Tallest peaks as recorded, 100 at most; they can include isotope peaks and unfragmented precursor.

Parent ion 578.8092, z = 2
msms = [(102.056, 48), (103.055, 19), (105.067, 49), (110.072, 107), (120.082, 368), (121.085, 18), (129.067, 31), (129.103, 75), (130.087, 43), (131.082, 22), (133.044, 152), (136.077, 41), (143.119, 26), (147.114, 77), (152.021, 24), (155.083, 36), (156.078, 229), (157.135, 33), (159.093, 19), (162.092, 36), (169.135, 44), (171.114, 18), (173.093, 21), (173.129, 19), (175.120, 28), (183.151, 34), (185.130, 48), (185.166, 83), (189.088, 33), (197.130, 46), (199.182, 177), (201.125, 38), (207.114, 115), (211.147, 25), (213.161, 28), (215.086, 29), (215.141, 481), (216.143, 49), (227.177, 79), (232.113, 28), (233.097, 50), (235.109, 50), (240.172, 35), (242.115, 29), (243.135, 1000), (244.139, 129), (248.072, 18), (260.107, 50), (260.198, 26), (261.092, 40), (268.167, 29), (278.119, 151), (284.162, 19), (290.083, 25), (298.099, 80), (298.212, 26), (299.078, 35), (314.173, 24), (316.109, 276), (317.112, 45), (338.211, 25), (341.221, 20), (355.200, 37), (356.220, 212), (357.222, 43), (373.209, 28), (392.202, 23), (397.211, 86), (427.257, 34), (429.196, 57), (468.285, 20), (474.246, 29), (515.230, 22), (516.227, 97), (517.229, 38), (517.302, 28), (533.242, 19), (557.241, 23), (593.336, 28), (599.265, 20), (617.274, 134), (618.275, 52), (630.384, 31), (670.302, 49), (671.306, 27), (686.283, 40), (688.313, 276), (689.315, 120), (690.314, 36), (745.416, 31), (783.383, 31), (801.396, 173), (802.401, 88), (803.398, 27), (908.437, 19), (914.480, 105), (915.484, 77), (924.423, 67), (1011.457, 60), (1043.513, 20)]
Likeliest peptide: IQ[+0.9840]IIATSLC[+57.0215]H
Probability correct: 99%
Modified residues: deamidation on Q2 and carbamidomethylation on C9; Formula: C50H85N13O16S; Calculated mass: 1155.5958 Da; Mass error: +7.0 ppm; Share of listed intensity explained: 65%; Backbone bonds with an ion: 8 of 9; Protein: All-trans-retinol dehydrogenase [NAD(+)] ADH4 (ADH4, P08319); Protein's organism: Homo sapiens; Observed mass: 1155.604 Da; Residues whose order the peaks leave open: I1-Q2
Ion assignments: 243.135 (b2); 215.141 (a2); 688.313 (y6); 316.109 (y2); 156.078 (y1); 356.220 (b3); 199.182 (int(II-CO)); 801.396 (y7); 133.044 (imm C(cam)); 617.274 (y5); 244.139 (b2 M+1); 689.315 (y6 M+1); 110.072 (imm H); 914.480 (y8); 516.227 (y4); 802.401 (y7 M+1); 298.099 (y2-H2O); 227.177 (int(II)); 915.484 (y8 M+1); 429.196 (y3); 618.275 (y5 M+1); 216.143 (a2 M+1); 670.302 (y6-H2O); 185.130 (int(IA)); 317.112 (y2 M+1); 357.222 (b3 M+1); 201.125 (int(SL)); 517.229 (y4 M+1); 155.083 (int(AT-H2O)); 690.314 (y6 M+2); 427.257 (int(Q[+0.9840]IIA)); 157.135 (int(IA-CO)); 189.088 (int(TS)); 783.383 (y7-H2O); 373.209 (int(IATS)); 671.306 (y6-H2O M+1); 803.398 (y7 M+2); 298.212 (int(IIA)); 338.211 (b3-H2O); 173.093 (int(AT)); 599.265 (y5-H2O); 173.129 (int(SL-CO))

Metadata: This one is from Homo sapiens. Sample conditions: method: Q Exactive, LC-MS/MS. Dissociation method: HCD.